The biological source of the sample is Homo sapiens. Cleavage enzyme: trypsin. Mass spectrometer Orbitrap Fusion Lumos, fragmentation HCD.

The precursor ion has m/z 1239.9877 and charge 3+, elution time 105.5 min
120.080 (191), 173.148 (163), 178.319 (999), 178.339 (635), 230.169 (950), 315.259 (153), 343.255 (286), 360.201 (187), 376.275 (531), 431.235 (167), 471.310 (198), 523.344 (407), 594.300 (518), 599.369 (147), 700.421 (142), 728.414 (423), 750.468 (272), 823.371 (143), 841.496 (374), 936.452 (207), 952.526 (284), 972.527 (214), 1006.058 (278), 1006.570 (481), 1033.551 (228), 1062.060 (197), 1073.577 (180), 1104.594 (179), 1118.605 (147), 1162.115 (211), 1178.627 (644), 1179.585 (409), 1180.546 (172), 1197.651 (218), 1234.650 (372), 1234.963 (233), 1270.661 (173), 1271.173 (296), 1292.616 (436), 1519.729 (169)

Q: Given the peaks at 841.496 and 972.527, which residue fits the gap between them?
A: The residue mass of methionine (M) is 131.040, which matches the gap of 131.031.

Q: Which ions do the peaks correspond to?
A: imm F (120.080), intact tag (230.169), a1+ (315.259), b1+ (343.255), y1+ (376.275), b2+ (471.310), y2+ (523.344), b3+ (599.369), a4+ (700.421), b4+ (728.414), y4+ (750.468), b5+ (841.496), y6+ (952.526), b6+ (972.527), y14++ (1006.058), b7+ (1073.577), y8+ (1178.627), b19++ (1270.661), b19++ isotope (1271.173)

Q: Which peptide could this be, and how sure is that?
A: (+229.16)-LQQELMTLMMSGDK(+229.16)GISAFPESDNLFK(+229.16) - 99%